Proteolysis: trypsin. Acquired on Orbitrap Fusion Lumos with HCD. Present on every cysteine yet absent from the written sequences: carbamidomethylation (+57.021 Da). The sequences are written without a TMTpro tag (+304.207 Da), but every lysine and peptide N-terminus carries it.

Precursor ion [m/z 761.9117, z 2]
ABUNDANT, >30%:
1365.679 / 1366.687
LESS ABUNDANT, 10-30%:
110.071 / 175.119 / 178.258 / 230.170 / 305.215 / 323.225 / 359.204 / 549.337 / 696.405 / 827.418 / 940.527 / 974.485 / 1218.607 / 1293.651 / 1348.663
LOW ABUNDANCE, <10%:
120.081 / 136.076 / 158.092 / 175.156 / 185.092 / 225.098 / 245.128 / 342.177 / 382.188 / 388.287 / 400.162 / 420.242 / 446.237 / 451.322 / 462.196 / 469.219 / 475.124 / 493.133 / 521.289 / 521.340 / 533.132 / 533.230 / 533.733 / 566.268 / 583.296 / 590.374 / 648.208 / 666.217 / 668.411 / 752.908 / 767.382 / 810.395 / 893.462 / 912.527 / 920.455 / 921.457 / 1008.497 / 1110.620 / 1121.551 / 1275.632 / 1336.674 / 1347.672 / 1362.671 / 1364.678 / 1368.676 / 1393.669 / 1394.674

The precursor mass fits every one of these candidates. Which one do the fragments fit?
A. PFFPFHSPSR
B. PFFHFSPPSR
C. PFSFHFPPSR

(A)
Matches (b and y ions) = 10 for A, 7 for B and 5 for C.

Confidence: confident
Marked peaks: [(827.418, "y7"), (175.119, "y1"), (696.405, "b3"), (110.071, "imm H"), (305.215, "intact tag"), (549.337, "b2"), (940.527, "b5"), (359.204, "y3"), (974.485, "y8"), (668.411, "a3"), (446.237, "y4"), (469.219, "internal PFHS"), (521.340, "a2"), (342.177, "y3-NH3"), (120.081, "imm F"), (583.296, "y5"), (810.395, "y7-NH3"), (382.188, "internal PFH"), (1121.551, "y9"), (158.092, "y1-NH3"), (566.268, "y5-NH3"), (912.527, "a5"), (245.128, "y2-NH3"), (752.908, "precursor-H2O²⁺")]